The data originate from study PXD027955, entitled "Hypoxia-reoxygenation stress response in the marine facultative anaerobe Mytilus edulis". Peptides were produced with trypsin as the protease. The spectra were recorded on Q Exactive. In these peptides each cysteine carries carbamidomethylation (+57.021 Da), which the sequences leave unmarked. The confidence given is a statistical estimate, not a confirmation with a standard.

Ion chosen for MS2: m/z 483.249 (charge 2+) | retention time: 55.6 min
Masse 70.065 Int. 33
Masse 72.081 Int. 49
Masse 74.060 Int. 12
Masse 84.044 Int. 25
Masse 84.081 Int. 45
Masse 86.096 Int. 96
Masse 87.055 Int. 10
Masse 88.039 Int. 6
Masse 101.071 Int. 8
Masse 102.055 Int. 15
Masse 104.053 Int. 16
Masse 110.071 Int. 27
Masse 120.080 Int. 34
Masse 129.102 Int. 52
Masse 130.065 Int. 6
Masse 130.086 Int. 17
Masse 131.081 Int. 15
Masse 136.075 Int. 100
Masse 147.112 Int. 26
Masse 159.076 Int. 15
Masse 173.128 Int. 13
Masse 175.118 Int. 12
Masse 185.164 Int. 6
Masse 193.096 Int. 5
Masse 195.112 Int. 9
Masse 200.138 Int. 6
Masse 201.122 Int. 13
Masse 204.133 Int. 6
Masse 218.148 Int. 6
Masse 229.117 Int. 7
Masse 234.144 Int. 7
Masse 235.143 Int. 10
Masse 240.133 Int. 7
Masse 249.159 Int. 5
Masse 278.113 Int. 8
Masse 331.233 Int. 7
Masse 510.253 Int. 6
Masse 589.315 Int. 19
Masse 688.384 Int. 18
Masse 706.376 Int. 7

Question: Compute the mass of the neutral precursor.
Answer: Evaluating 2 × (m/z − 1.00728) gives 964.483 Da.

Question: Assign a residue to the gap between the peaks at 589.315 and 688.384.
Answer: Gap of 99.069 observed, consistent with residue mass 99.068 for valine (V).

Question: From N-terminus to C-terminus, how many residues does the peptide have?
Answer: 9 residues in total.

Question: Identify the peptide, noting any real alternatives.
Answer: GGYVEELAK
ID confidence: 0.99

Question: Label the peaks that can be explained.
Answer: 72.08: imm(V), 84.04: imm(E-H2O), 84.08: imm(K-NH3), 86.10: imm(L/I), 87.06: a2, 102.06: imm(E), 129.10: y1-H2O, 130.09: y1-NH3, 136.08: imm(Y), 147.11: y1, 200.14: y2-H2O, 201.12: y2-NH3, 218.15: y2, 229.12: VE internal, 278.11: b3, 331.23: y3, 589.32: y5, 688.38: y6

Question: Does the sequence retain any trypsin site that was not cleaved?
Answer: No missed cleavages.

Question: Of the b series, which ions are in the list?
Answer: b3.

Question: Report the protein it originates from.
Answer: Beta-hexosaminidase (MEDL_60357, A0A8S3UT24), residues 399 to 407.

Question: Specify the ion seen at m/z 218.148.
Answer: Ion: y2. m/z: 218.148. Corresponds to the last 2 residues (AK), charge 1+.